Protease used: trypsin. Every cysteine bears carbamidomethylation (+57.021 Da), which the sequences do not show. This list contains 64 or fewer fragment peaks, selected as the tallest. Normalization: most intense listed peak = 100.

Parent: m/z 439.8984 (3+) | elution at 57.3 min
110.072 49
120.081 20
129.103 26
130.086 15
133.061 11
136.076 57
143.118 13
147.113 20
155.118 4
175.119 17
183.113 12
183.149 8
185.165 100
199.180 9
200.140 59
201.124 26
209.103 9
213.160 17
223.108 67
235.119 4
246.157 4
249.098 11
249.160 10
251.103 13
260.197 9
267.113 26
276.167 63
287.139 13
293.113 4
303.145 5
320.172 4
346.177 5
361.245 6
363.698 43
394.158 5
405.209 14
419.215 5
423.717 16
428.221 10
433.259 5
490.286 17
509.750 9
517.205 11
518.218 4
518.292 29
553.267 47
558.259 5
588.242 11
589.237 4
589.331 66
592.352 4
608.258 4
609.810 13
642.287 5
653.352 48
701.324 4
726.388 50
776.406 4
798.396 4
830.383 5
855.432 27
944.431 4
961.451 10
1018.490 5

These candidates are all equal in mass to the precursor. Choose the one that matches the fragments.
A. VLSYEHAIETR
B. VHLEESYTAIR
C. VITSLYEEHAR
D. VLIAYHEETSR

Candidate A: VLSYEHAIETR. Matched b and y ions by option: 14 for A, 2 for B, 5 for C and 4 for D.

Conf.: 99%
Fragment ions:
imm(H)	110.072
imm(Y)	136.076
y1	175.119
LS-18 internal	183.113
a2	185.165
LS internal	201.124
HA internal	209.103
b2	213.160
SY-28 internal	223.108
SY internal	251.103
y2	276.167
YE internal	293.113
y6^2+	363.698
y3	405.209
y7-18^2+	419.215
y7^2+	428.221
y8^2+	509.750
SYEH internal	517.205
y4	518.292
y9^2+	553.267
y5	589.331
y10^2+	609.810
y6	726.388
y7	855.432
y8	1018.490